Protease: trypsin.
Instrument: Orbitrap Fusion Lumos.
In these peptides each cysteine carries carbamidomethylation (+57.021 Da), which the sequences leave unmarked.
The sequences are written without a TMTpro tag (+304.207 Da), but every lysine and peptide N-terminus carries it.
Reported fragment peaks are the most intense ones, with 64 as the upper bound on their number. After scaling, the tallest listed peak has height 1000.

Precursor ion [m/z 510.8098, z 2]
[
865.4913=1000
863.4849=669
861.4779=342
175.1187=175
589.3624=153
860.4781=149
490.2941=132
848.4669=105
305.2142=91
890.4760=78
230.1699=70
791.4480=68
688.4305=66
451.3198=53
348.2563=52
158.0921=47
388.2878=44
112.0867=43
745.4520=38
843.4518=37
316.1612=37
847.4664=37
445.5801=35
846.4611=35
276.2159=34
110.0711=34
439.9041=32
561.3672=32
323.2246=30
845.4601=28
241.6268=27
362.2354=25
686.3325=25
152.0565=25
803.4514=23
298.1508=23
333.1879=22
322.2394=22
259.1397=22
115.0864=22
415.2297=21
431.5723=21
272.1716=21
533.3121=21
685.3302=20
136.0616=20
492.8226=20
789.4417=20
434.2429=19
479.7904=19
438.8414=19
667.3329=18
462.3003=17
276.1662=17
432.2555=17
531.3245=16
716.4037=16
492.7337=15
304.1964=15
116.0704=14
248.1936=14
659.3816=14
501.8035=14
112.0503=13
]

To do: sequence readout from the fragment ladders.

Converting the precursor at m/z 510.8098 (2+) to neutral mass gives 1019.605 Da.

From a start of water plus a proton (19.018), the y ions read from the C-terminal end:
y1 175.1187: +156.1009 = R
y2 276.1662: +101.0475 = T
y3 333.1879: +57.0217 = G
y4 432.2555: +99.0676 = V
y5 531.3245: +99.0690 = V
y6 659.3816: +128.0571 = Q
From the final y ion to the full peptide (MH+): 361.23 = G with the terminal +304.21

b ions, from the N-terminus, starting at a proton (1.007):
b1 362.2354: +361.2281 = G with the terminal +304.21
b2 490.2941: +128.0587 = Q
b3 589.3624: +99.0683 = V
b4 688.4305: +99.0681 = V
b5 745.4520: +57.0215 = G
Last b ion to whole peptide (MH+, less water): 257.15 = possibly R + T (order not shown)

The matched peptide is GQVVGTR, calculated mass 1019.605 Da.

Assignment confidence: 99%
Fragment matches:
mz,ion
112.09,imm. R-NH3
158.09,y(1)-NH3
175.12,y(1)
259.14,y(2)-NH3
276.17,y(2)
305.21,whole tag
316.16,y(3)-NH3
333.19,y(3)
362.24,b(1)
415.23,y(4)-NH3
432.26,y(4)
462.30,a(2)
490.29,b(2)
501.80,prec-H2O 2+
531.32,y(5)
561.37,a(3)
589.36,b(3)
659.38,y(6)
688.43,b(4)
745.45,b(5)